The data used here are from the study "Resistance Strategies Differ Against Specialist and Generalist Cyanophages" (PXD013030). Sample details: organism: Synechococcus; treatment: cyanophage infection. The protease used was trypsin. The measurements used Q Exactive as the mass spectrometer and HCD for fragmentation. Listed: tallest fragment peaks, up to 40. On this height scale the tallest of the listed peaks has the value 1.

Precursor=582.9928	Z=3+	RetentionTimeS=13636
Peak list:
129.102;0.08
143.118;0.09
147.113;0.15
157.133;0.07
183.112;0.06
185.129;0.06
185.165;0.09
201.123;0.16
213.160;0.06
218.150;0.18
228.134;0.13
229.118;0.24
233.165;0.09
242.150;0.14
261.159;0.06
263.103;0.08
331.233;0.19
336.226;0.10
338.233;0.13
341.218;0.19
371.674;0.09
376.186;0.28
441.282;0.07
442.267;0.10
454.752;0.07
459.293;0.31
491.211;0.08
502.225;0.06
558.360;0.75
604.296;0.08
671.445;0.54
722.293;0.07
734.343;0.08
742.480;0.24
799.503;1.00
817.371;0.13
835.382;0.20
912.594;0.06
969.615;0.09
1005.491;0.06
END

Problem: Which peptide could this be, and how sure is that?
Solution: IDFLDSSGLGALVQLAK
Certainty: 99%

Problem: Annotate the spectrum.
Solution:
mz,ion
129.102,y1-H2O
147.113,y1
157.133,internal-AL-CO
185.129,internal-AL
185.165,internal-LV-CO
201.123,a2
213.160,internal-LV
218.150,y2
228.134,internal-VQ
229.118,b2
233.165,internal-FL-CO
242.150,internal-QL
261.159,internal-FL
263.103,internal-DF
331.233,y3
336.226,y6++
341.218,internal-LVQ
376.186,b3
441.282,y4-H2O
442.267,y4-NH3
459.293,y4
491.211,internal-DFLD
558.360,y5
604.296,b5
671.445,y6
742.480,y7
799.503,y8
817.371,b8-H2O
835.382,b8
912.594,y9
969.615,y10
1005.491,b10

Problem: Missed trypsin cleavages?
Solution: No.

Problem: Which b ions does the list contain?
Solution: b2, b3, b5, b8 and b10.